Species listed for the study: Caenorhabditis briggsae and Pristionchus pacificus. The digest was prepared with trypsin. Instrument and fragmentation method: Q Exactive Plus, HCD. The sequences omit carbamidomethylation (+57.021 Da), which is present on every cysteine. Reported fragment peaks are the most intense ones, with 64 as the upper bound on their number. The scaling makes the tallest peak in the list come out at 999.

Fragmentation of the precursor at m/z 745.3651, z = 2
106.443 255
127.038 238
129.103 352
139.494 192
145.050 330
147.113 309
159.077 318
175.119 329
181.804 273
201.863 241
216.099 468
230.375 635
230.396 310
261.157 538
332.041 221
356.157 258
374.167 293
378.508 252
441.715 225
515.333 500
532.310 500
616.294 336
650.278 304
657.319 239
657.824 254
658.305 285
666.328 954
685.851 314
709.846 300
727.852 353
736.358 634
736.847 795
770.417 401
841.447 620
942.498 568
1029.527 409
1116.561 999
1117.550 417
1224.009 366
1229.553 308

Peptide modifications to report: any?
The answer is no.

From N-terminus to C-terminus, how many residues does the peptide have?
15 residues in total.

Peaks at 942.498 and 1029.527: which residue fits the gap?
gap=87.029; residue=serine (S); residue mass=87.032

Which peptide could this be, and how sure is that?
- ASSQSSTATHSALNK (confidence 0.99)

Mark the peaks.
y1-18 (129.103), y1 (147.113), b2 (159.077), SQ internal (216.099), y2 (261.157), b4-18 (356.157), b4 (374.167), y5 (532.310), y13-18^2 (657.319), y13-17^2 (657.824), y13^2 (666.328), y14^2 (709.846), prec-18^2 (736.358), prec-17^2 (736.847), y7 (770.417), y8 (841.447), y9 (942.498), y10 (1029.527), y11 (1116.561), b13 (1229.553)